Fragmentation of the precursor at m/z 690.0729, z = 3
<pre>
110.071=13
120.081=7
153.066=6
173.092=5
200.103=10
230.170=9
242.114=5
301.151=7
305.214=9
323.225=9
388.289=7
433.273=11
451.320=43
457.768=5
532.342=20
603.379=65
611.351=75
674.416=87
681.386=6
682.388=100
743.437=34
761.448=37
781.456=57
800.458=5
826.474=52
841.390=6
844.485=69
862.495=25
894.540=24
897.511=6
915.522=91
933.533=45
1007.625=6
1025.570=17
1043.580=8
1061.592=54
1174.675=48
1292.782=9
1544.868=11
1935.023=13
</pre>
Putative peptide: [TMTpro]-QVAASTAQLLVAC[Carbamidomethyl]K[TMTpro]
Estimated confidence: 0.99
Competing matches: n/a
Modifications: a TMTpro tag on the N-terminus, carbamidomethylation on C13 and a TMTpro tag on K14 | Molecular formula: C78[13C]14H160N20[15N]4O26S | Calculated monoisotopic mass: 2067.2007 Da | Measured neutral mass: 2067.197 Da | Residues whose order the peaks leave open: none
Annotation:
- int(TA), 173.09
- int(AQ), 200.10
- int(TAQ), 301.15
- whole tag, 305.21
- b1, 433.27
- y1, 451.32
- b2, 532.34
- b3, 603.38
- y2, 611.35
- b4, 674.42
- y3, 682.39
- b5-H2O, 743.44
- b5, 761.45
- y4, 781.46
- b6-H2O, 844.49
- b6, 862.50
- y5, 894.54
- b7-H2O, 915.52
- b7, 933.53
- y6, 1007.63
- b8-H2O, 1043.58
- b8, 1061.59
- b9, 1174.68

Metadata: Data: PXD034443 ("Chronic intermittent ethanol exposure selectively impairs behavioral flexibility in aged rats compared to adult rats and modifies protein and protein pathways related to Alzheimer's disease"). Sample species: Rattus norvegicus. Digest: trypsin. The instrument used was Q Exactive HF.